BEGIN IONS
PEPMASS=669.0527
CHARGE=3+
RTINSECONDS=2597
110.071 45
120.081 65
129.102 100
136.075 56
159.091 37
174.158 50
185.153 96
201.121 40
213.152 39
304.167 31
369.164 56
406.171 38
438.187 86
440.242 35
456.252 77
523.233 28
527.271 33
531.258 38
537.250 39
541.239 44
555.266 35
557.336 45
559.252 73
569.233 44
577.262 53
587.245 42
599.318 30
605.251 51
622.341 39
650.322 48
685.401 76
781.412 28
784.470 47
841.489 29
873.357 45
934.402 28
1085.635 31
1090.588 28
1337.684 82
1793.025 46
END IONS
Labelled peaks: 110.071: H immonium | 557.336: y5 | 685.401: y6 | 784.470: y7 | 1085.635: y10 | 1090.588: b10-H2O
ID: LVELLSHQSTLVQTPALR
Probability correct: 90%
Theoretical neutral mass: 2004.1368 Da
Error: -0.3 ppm
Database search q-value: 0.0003
Precursor neutral mass: 2004.136 Da
Residues the ladder does not order: L1-Q8, S9-L11, T14-R18

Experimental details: The protein sample was treated with trypsin for digestion.